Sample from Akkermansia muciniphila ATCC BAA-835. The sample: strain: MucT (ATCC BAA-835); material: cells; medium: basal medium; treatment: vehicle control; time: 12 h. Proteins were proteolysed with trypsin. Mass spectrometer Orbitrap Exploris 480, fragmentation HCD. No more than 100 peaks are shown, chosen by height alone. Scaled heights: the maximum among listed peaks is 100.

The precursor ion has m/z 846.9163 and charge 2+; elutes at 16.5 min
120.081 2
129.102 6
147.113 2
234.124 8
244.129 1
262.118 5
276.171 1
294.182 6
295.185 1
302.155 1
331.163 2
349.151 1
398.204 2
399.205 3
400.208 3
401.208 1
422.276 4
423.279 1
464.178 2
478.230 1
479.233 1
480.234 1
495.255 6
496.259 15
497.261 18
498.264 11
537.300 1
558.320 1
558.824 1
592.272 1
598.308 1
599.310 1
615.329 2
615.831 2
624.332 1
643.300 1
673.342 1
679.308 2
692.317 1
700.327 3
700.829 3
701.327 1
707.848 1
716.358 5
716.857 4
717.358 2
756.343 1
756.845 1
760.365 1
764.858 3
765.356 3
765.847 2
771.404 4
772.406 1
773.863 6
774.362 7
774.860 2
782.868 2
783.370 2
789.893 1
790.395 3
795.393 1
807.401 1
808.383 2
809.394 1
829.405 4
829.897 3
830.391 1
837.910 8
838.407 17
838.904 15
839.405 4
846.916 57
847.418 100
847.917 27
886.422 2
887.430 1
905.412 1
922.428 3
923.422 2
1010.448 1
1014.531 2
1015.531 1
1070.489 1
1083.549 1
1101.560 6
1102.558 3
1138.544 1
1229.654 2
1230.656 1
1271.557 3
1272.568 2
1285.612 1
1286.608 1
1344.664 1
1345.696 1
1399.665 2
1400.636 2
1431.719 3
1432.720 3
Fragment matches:
y1	147.113
y2	294.182
y3	422.276
y4	537.300
y5	624.332
y6	771.404
y7	886.422
y8	1014.531
y9	1101.560
y10	1229.654
y10²⁺	615.329
y12	1431.719
y12²⁺	716.358
y13²⁺	789.893
b2	262.118
b3	349.151
b4	464.178
b5	592.272
b6	679.308
b7	807.401
b8	922.428
b11	1271.557
b12²⁺	700.327
b13²⁺	773.863
y1-H2O	129.102
y2-H2O	276.171
y9-H2O	1083.549
y12-NH3²⁺	707.848
b13-H2O²⁺	764.858
b13-NH3²⁺	765.356
a2	234.124
precursor-H2O²⁺	837.910
precursor-NH3²⁺	838.407
precursor²⁺	846.916
int. DK	244.129
int. SDK	331.163
int. FSDK	478.230
imm F	120.081
y2 13C	295.185
y3 13C	423.279
y10²⁺ 13C	615.831
b12²⁺ 13C	700.829
b12²⁺ 13C2	701.327
y12²⁺ 13C	716.857
y12²⁺ 13C2	717.358
y6 13C	772.406
b13²⁺ 13C	774.362
b13²⁺ 13C2	774.860
precursor-NH3²⁺ 13C	838.904
precursor-NH3²⁺ 13C2	839.405
precursor²⁺ 13C	847.418
precursor²⁺ 13C2	847.917
y7 13C	887.430
y8 13C	1015.531
y9 13C	1102.558
y10 13C	1230.656
b11 13C	1272.568
y12 13C	1432.720
Hits:
1. NFSDKSKDFSDKFK - 99%
Mods: none; Precursor error: +1.5 ppm; Intensity explained: 78%; Cleavages seen: 13 of 13; Taxon: Akkermansia muciniphila; Neutral mass: 1691.818 Da